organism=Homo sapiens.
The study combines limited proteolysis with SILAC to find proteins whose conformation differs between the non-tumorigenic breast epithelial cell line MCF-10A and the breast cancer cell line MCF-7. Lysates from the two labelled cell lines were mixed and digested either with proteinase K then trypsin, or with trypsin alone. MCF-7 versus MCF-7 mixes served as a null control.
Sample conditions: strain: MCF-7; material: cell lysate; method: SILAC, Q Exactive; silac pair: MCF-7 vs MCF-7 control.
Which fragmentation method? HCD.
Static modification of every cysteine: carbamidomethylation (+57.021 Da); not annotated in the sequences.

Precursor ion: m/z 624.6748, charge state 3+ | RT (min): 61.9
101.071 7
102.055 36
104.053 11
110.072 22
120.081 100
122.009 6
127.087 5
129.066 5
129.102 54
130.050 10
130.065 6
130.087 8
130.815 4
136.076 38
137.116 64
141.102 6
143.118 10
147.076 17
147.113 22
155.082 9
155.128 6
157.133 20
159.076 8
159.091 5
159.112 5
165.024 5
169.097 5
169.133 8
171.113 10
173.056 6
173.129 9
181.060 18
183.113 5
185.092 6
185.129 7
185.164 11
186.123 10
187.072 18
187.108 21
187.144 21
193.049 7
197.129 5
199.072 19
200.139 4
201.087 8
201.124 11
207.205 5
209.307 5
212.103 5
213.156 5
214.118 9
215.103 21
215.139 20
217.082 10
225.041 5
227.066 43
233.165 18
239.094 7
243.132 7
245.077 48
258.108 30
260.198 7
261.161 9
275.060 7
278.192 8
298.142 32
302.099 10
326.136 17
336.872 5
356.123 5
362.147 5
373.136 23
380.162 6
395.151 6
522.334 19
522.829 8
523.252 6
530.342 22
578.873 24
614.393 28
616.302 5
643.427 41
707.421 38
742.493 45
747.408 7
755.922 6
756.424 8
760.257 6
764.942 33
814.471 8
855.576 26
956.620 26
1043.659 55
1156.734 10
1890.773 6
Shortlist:
  EDVDGEALSTLVLNRLK (99%)
Mods: none
Molecular formula: C80H138N22O29
Precursor mass error: +1.4 ppm
Bond coverage: 13 of 16
From protein: 60 kDa heat shock protein, mitochondrial (HSPD1, P10809)
Residues: 276-292
Measured neutral mass: 1871.003 Da
Peak annotations: 147.113 [y_1]; 260.198 [y_2]; 530.342 [y_4]; 643.427 [y_5]; 742.493 [y_6]; 855.576 [y_7]; 956.620 [y_8]; 1043.659 [y_9]; 522.334 [y_9++]; 1156.734 [y_10]; 578.873 [y_10++]; 614.393 [y_11++]; 707.421 [y_13++]; 764.942 [y_14++]; 814.471 [y_15++]; 245.077 [b_2]; 129.102 [y_1-H2O]; 130.087 [y_1-NH3]; 200.139 [y_3-NH3++]; 755.922 [y_14-H2O++]; 756.424 [y_14-NH3++]; 227.066 [b_2-H2O]; 326.136 [b_3-H2O]; 102.055 [a_1]; 217.082 [a_2]; 258.108 [internal GEA]; 302.099 [internal DGE]; 373.136 [internal DGEA]